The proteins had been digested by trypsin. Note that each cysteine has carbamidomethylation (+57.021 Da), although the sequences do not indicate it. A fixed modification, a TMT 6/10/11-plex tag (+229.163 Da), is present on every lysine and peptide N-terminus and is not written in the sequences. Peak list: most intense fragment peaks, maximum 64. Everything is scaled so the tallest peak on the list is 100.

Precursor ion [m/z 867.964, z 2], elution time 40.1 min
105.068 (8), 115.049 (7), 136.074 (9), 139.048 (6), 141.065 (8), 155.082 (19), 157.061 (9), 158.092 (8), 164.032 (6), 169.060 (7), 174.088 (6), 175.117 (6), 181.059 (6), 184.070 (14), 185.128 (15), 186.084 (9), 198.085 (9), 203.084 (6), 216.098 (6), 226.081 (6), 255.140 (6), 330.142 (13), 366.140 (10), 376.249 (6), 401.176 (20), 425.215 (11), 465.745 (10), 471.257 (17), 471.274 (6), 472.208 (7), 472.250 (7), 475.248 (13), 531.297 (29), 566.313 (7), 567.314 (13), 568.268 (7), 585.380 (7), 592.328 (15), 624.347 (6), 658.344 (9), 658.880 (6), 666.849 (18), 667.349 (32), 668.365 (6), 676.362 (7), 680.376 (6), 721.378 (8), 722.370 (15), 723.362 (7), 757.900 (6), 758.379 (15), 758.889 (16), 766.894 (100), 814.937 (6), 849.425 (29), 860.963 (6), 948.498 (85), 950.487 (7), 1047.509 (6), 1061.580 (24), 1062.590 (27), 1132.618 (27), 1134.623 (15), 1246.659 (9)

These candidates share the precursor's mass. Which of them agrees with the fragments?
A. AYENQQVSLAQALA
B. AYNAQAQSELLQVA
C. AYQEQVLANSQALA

C, AYQEQVLANSQALA.

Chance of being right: 99%
Peak identities:
immonium Y: 136.074
y2-H2O: 185.128
int(NSQ): 330.142
int(ANSQ): 401.176
y5-H2O: 471.257
b3: 592.328
b5: 849.425
b6: 948.498
b7: 1061.580
b7 isotope: 1062.590
b8: 1132.618
b9: 1246.659